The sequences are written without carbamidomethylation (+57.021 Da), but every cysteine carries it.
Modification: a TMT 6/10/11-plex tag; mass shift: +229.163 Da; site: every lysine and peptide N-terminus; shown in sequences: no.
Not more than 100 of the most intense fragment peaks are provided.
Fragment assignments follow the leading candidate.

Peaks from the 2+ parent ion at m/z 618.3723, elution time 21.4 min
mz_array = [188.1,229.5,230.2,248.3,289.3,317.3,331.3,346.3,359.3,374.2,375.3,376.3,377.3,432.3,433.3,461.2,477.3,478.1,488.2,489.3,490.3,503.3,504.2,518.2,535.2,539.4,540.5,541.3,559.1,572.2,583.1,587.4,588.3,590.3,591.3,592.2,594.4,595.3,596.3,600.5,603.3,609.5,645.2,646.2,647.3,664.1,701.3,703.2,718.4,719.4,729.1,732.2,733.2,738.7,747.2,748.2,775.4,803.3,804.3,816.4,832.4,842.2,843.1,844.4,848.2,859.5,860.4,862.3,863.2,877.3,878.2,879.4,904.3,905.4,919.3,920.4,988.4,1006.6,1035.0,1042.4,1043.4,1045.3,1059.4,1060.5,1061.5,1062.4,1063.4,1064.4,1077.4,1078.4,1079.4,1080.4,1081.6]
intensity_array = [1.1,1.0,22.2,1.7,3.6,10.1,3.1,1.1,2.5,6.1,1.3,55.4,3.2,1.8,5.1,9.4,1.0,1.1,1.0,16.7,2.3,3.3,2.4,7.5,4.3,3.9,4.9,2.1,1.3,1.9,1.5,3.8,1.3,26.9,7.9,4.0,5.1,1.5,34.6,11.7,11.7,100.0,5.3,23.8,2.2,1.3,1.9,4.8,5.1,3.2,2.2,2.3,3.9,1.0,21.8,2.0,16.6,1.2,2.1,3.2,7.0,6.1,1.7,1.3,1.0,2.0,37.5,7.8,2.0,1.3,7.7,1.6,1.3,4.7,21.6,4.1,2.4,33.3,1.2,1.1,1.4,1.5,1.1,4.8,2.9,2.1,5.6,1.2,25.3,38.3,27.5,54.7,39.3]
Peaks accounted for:
* 289.3 = a(1)
* 317.3 = b(1)
* 374.2 = b(2)
* 375.3 = b(2) M+1
* 376.3 = y(1)
* 377.3 = y(1) M+1
* 433.3 = a(3)
* 461.2 = b(3)
* 489.3 = y(2)
* 490.3 = y(2) M+1
* 518.2 = b(4)
* 590.3 = y(3)
* 591.3 = y(3) M+1
* 609.5 = precursor-H2O++
* 646.2 = b(5)
* 647.3 = b(5) M+1
* 718.4 = y(4)
* 747.2 = b(6)
* 748.2 = b(6) M+1
* 775.4 = y(5)
* 832.4 = a(7)
* 860.4 = b(7)
* 862.3 = y(6)
* 863.2 = y(6) M+1
* 919.3 = y(7)
* 920.4 = y(7) M+1
Assignment: SGSGQTIK (confidence 0.99)
Mods: only the fixed ones
Elemental formula: C47[13C]8H96N12[15N]2O17
Monoisotopic mass: 1234.7287 Da
Explained intensity: 48%
Backbone bonds with an ion: 7 of 7
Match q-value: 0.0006
Protein: DnaJ homolog subfamily B member 14 (Dnajb14, Q149L6)
Location: 281-288
Taxon: Mus musculus
Neutral mass: 1234.730 Da

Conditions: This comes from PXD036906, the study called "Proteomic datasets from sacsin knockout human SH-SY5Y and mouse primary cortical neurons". In terms of species, the sample is from Mus musculus. Proteolysis: trypsin. Fragmentation was carried out by CID. MS2 resolution: low (0.5 m/z tolerance).